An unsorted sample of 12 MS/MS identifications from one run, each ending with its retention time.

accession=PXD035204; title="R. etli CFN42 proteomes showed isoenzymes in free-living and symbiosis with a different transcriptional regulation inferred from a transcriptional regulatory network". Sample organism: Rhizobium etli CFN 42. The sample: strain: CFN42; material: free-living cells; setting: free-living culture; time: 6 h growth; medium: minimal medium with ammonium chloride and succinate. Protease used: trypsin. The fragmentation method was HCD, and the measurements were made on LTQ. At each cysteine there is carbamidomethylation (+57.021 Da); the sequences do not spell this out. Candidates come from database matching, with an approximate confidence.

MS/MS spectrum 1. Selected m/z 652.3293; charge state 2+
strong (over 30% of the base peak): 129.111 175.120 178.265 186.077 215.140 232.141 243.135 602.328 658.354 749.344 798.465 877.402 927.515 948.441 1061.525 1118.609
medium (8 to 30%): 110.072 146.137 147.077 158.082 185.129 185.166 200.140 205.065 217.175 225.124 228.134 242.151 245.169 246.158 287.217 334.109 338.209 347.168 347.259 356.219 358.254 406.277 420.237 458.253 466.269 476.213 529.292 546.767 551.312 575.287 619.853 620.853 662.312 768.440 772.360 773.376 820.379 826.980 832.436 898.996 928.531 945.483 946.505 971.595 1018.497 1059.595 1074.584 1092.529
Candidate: EILAGASSVEN[+0.9840]GR
Conf.: 99%
Annotated peaks: 175.120 (y1), 215.140 (a2), 225.124 (b2-H2O), 232.141 (y2), 242.151 (int(LAG)), 243.135 (b2), 338.209 (b3-H2O), 347.168 (y3), 356.219 (b3), 466.269 (b5-H2O), 476.213 (y4), 662.312 (y6), 749.344 (y7), 820.379 (y8), 877.402 (y9), 948.441 (y10), 1061.525 (y11)
Recorded at 73.0 min

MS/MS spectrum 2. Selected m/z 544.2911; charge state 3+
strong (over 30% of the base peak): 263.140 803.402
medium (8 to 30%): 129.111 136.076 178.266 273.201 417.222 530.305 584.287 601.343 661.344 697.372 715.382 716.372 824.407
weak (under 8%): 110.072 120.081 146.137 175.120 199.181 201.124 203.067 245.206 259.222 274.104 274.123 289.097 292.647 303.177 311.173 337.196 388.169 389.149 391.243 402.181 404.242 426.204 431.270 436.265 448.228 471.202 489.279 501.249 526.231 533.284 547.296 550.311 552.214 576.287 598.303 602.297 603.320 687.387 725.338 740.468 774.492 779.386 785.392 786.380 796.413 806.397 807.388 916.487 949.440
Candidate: LCQVTLISDALNQR
Conf.: 99%
Annotated peaks: 175.120 (y1), 274.104 (int(SDA)), 274.123 (b2), 303.177 (y2), 388.169 (int(CQV)), 402.181 (b3), 417.222 (y3), 501.249 (b4), 530.305 (y4), 584.287 (b5-H2O), 601.343 (y5), 602.297 (b5), 687.387 (a6), 697.372 (b6-H2O), 715.382 (b6), 716.372 (y6), 785.392 (y7-H2O), 786.380 (y7-NH3), 803.402 (y7), 916.487 (y8)
Recorded at 138.5 min

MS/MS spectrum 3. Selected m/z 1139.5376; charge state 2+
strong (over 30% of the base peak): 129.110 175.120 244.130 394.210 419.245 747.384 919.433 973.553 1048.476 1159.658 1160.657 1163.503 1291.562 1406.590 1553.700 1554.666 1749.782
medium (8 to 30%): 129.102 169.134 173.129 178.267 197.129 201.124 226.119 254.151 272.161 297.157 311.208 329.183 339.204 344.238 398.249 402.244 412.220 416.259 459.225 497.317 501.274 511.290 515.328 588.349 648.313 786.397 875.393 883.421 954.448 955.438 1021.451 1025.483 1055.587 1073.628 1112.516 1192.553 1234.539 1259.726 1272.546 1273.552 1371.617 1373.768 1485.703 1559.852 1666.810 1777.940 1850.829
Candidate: GVSIATPVFDGAN[+0.9840]EGDVNDMLR
Conf.: 99%
Annotated peaks: 129.102 (a2), 169.134 (int(PV-CO)), 173.129 (int(SI-CO)), 175.120 (y1), 197.129 (int(PV)), 201.124 (int(SI)), 226.119 (b3-H2O), 244.130 (b3), 254.151 (int(SIA-H2O)), 272.161 (int(SIA)), 339.204 (b4-H2O), 419.245 (y3), 459.225 (int(PVFD)), 511.290 (b6-H2O), 648.313 (y5), 747.384 (y6), 875.393 (y16++), 919.433 (y8), 1048.476 (y9), 1163.503 (y10), 1234.539 (y11), 1273.552 (y12-H2O), 1291.562 (y12), 1406.590 (y13), 1749.782 (y16), 1850.829 (y17)
Recorded at 162.9 min

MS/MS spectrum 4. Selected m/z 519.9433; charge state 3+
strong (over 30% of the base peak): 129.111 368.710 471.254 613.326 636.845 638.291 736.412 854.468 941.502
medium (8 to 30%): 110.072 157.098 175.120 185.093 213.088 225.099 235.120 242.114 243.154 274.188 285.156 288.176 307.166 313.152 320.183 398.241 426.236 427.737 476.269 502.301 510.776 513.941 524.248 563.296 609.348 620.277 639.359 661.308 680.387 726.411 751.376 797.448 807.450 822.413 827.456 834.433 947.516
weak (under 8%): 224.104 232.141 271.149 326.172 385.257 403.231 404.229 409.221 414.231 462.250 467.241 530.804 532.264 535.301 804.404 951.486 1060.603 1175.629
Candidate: HSALDNIAPHVEVR
Conf.: 99%
Annotated peaks: 110.072 (imm. H), 175.120 (y1), 225.099 (b2), 274.188 (y2), 320.183 (y5++), 368.710 (y6++), 403.231 (y3), 404.229 (y7++), 409.221 (b4), 502.301 (y4), 513.941 (precursor-H2O+++), 524.248 (b5), 620.277 (b6-H2O), 638.291 (b6), 639.359 (y5), 736.412 (y6), 751.376 (b7), 804.404 (b8-H2O), 807.450 (y7), 822.413 (b8)
Recorded at 82.4 min

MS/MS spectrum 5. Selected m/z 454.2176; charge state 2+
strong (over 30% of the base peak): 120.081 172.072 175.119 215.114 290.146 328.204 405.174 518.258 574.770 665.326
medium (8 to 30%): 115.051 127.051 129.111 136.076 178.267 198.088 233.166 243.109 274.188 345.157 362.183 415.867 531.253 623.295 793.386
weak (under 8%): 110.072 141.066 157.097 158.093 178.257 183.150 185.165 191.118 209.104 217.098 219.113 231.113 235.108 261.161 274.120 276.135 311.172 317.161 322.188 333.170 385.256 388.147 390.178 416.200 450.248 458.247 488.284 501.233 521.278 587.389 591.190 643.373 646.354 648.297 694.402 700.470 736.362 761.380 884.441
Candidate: GGGAFLN[+0.9840]DR
Conf.: 90%
Not ruled out: GGGAFIN[+0.9840]DR, probability 5%
Annotated peaks for the first candidate: 115.051 (b2), 120.081 (imm. F), 158.093 (y1-NH3), 172.072 (b3), 175.119 (y1), 191.118 (int(AF-CO)), 215.114 (a4), 219.113 (int(AF)), 233.166 (int(FL-CO)), 243.109 (b4), 261.161 (int(FL)), 276.135 (int(GAF)), 290.146 (y2), 333.170 (y5++), 362.183 (a5), 388.147 (y3-NH3), 390.178 (b5), 405.174 (y3), 501.233 (y4-NH3), 518.258 (y4), 648.297 (y5-NH3), 665.326 (y5), 736.362 (y6), 793.386 (y7)
Recorded at 56.4 min

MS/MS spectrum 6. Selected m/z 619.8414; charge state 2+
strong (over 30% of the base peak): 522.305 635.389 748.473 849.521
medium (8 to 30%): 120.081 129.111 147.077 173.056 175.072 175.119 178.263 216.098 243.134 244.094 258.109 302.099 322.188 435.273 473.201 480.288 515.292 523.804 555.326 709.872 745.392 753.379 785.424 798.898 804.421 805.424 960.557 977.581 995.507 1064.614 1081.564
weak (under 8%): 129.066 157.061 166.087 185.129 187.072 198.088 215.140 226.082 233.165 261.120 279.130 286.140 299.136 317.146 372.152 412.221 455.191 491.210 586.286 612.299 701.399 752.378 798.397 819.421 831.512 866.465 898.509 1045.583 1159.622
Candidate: SSSQTILSLFR
Conf.: 99%
Annotated peaks: 120.081 (imm. F), 147.077 (a2), 157.061 (b2-H2O), 175.072 (b2), 175.119 (y1), 198.088 (int(SQ-H2O)), 215.140 (int(TI)), 216.098 (int(SQ)), 244.094 (b3-H2O), 299.136 (int(SQT-H2O)), 317.146 (int(SQT)), 322.188 (y2), 372.152 (b4-H2O), 435.273 (y3), 473.201 (b5-H2O), 480.288 (y8-H2O++), 491.210 (b5), 522.305 (y4), 523.804 (y9-H2O++), 586.286 (b6-H2O), 635.389 (y5), 748.473 (y6), 831.512 (y7-H2O), 849.521 (y7), 960.557 (y8-NH3), 977.581 (y8), 1064.614 (y9)
Recorded at 145.5 min

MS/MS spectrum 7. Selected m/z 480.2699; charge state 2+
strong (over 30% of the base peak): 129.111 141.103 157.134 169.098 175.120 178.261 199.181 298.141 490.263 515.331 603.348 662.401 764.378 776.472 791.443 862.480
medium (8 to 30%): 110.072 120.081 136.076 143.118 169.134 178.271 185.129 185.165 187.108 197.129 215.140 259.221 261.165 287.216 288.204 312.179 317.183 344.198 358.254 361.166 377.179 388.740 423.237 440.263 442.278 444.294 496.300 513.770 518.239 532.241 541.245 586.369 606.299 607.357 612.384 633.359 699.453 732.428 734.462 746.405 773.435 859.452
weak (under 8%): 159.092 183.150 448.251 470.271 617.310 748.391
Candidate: PAEFAGLVR
Conf.: 99%
Annotated peaks: 120.081 (imm. F), 141.103 (a2), 169.098 (b2), 175.120 (y1), 298.141 (b3), 444.294 (y4), 515.331 (y5), 662.401 (y6), 773.435 (y7-H2O), 791.443 (y7), 862.480 (y8)
Recorded at 91.3 min

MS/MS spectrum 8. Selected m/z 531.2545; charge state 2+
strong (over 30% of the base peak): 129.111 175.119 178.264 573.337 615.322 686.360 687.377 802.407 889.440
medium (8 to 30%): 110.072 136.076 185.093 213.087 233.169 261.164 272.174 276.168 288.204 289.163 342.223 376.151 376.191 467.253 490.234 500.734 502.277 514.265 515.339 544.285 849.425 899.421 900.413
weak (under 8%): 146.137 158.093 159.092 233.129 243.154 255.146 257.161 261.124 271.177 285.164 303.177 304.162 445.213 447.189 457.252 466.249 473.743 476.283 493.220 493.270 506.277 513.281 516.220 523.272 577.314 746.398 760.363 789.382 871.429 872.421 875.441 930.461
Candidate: DPYAASNAPR
Conf.: 99%
Annotated peaks: 136.076 (imm. Y), 158.093 (y1-NH3), 175.119 (y1), 185.093 (a2), 213.087 (b2), 255.146 (y2-NH3), 272.174 (y2), 376.151 (b3), 447.189 (b4), 457.252 (y4), 473.743 (y9++), 490.234 (int(PYAAS)), 544.285 (y5), 615.322 (y6), 686.360 (y7), 849.425 (y8)
Recorded at 39.6 min

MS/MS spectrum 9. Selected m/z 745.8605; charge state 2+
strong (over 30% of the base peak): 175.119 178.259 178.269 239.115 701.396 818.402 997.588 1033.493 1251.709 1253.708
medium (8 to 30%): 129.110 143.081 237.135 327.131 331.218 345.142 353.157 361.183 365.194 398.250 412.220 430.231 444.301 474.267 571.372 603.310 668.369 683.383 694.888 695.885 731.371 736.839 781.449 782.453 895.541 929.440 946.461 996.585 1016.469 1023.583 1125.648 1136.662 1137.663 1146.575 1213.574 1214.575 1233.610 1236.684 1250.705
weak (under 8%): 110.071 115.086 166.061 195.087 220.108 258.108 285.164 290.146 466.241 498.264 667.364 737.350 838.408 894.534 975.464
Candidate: AADSLSQSQELADR
Conf.: 99%
Annotated peaks: 115.086 (a2), 143.081 (b2), 175.119 (y1), 258.108 (b3), 290.146 (y2), 327.131 (b4-H2O), 345.142 (b4), 361.183 (y3), 474.267 (y4), 603.310 (y5), 731.371 (y6), 737.350 (precursor-NH3++), 818.402 (y7), 929.440 (y8-NH3), 946.461 (y8), 1016.469 (y9-NH3), 1033.493 (y9), 1146.575 (y10), 1233.610 (y11)
Recorded at 63.0 min

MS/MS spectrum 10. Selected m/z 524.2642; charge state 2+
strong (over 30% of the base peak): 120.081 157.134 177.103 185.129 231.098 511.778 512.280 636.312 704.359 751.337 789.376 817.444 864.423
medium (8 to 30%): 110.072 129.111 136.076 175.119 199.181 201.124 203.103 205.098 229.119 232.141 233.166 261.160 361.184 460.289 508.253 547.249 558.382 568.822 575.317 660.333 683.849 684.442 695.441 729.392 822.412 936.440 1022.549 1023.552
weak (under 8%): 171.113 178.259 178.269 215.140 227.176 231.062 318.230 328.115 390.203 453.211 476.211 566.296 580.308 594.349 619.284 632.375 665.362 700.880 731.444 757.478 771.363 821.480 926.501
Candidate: TELEDLTAR
Conf.: 90%
Annotated peaks: 175.119 (y1), 203.103 (a2), 231.098 (b2), 460.289 (y4), 575.317 (y5), 704.359 (y6), 817.444 (y7)
Recorded at 97.3 min

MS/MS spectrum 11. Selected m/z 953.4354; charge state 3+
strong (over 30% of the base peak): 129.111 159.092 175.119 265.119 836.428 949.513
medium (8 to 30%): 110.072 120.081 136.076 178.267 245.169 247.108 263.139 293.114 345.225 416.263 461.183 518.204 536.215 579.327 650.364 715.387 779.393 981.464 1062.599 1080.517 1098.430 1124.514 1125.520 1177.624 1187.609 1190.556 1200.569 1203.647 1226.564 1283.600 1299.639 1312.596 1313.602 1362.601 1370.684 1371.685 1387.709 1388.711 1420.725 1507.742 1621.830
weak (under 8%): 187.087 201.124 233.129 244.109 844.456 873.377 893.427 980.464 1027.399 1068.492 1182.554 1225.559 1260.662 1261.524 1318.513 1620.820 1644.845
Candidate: EYWGYASDEHLSNEDLIGEAYAGIR
Conf.: 99%
Annotated peaks: 110.072 (imm. H), 136.076 (imm. Y), 159.092 (imm. W), 175.119 (y1), 201.124 (int(LS)), 244.109 (int(WG)), 265.119 (a2), 293.114 (b2), 345.225 (y3), 416.263 (y4), 461.183 (b3-H2O), 518.204 (b4-H2O), 536.215 (b4), 579.327 (y5), 650.364 (y6), 836.428 (y8), 949.513 (y9), 1062.599 (y10), 1080.517 (y20++), 1177.624 (y11), 1190.556 (y22++), 1283.600 (y23++), 1507.742 (y14), 1620.820 (y15), 1621.830 (y15 isotope)
Recorded at 158.4 min

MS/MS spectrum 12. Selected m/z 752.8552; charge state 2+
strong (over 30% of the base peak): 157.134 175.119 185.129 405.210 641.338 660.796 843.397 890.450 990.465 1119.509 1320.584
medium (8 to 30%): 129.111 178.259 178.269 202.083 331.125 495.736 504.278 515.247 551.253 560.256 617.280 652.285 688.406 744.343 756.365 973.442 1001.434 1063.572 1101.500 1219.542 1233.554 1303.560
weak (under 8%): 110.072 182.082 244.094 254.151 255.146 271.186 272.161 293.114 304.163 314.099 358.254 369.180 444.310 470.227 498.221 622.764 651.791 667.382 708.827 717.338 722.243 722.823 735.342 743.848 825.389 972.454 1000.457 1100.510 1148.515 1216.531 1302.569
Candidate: ALSNEFSDHVTER
Conf.: 99%
Annotated peaks: 110.072 (imm. H), 157.134 (a2), 175.119 (y1), 185.129 (b2), 202.083 (int(SN)), 244.094 (int(NE)), 254.151 (b3-H2O), 272.161 (b3), 304.163 (y2), 331.125 (int(SNE)), 369.180 (b4-NH3), 405.210 (y3), 495.736 (y8++), 498.221 (b5-NH3), 504.278 (y4), 515.247 (b5), 551.253 (y9-H2O++), 560.256 (y9++), 617.280 (y10++), 641.338 (y5), 651.791 (y11-H2O++), 652.285 (y11-NH3++), 660.796 (y11++), 708.827 (y12-NH3++), 717.338 (y12++), 743.848 (precursor-H2O++), 744.343 (precursor-NH3++), 756.365 (y6), 825.389 (y7-H2O), 843.397 (y7), 972.454 (y8-H2O), 973.442 (y8-NH3), 990.465 (y8), 1001.434 (b9), 1100.510 (b10), 1101.500 (y9-H2O), 1119.509 (y9), 1216.531 (y10-NH3), 1233.554 (y10), 1302.569 (y11-H2O), 1303.560 (y11-NH3), 1320.584 (y11)
Recorded at 65.6 min